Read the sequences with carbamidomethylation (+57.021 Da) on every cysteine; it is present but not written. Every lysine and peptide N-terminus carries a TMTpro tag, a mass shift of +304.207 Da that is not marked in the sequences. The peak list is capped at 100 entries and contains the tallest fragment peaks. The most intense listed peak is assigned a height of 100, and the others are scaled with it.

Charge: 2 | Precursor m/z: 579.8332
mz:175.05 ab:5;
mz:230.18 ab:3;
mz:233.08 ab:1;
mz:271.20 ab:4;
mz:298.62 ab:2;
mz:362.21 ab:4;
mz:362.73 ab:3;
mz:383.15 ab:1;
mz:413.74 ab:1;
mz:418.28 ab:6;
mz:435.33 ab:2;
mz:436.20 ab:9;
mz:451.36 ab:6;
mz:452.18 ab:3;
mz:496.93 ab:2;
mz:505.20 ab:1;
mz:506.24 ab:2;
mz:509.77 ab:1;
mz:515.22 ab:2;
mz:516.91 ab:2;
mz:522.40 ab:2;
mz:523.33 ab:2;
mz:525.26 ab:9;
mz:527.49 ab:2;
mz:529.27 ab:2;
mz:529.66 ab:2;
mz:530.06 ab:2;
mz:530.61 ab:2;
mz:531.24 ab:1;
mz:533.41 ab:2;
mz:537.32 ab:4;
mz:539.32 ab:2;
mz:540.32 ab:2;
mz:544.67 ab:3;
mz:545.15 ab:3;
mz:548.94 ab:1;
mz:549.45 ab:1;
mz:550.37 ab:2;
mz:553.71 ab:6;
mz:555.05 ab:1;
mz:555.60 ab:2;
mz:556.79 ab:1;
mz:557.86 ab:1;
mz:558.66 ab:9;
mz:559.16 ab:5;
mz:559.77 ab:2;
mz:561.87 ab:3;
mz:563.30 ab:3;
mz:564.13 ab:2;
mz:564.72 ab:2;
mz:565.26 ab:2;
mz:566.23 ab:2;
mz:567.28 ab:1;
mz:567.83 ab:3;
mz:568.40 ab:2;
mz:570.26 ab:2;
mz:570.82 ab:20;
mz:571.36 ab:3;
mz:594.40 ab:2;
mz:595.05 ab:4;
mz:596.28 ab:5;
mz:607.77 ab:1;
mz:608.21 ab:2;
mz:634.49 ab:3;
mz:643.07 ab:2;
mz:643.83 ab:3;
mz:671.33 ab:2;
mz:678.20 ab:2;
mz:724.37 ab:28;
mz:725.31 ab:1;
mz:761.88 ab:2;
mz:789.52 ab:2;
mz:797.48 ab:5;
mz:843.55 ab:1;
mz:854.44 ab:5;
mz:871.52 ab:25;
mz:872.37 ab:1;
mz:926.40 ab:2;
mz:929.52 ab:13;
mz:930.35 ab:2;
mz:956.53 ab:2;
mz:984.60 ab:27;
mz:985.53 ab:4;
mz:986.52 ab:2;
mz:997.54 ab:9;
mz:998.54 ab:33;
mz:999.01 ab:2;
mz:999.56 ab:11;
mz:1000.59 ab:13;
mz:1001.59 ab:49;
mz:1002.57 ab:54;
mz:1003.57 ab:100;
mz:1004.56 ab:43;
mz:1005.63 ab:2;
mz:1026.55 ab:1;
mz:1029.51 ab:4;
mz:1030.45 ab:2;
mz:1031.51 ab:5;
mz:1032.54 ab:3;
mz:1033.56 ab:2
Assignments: 175.05 [y1], 563.30 [y4], 634.49 [y5], 797.48 [y6], 362.21 [b1], 525.26 [b2], 596.28 [b3], 724.37 [b4], 871.52 [b5], 984.60 [b6], 271.20 [y2-NH3], 418.28 [y3-NH3], 854.44 [b5-NH3], 568.40 [a3], 956.53 [a6], 570.82 [parent-H2O^2+], 725.31 [b4 isotope], 872.37 [b5 isotope], 985.53 [b6 isotope]
Assignment: GYAQFLR
Confidence: 0.99
Competing matches: none
PTMs: only the fixed ones | Elemental formula: C48[13C]7H84N12[15N]2O13 | Calculated monoisotopic mass: 1157.6518 Da | Mass error: +0.1 ppm | Measured neutral mass: 1157.652 Da | Residues whose order the peaks leave open: none

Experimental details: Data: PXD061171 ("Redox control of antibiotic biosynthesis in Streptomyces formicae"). The sample was obtained from Streptomyces formicae. The sample: material: whole-cell biomass; medium: SFM agar; time: 5 days growth. Proteins were subjected to digestion with trypsin. The spectra come from Orbitrap Eclipse, and fragmentation was by CID. MS2 resolution: low (0.5 m/z tolerance).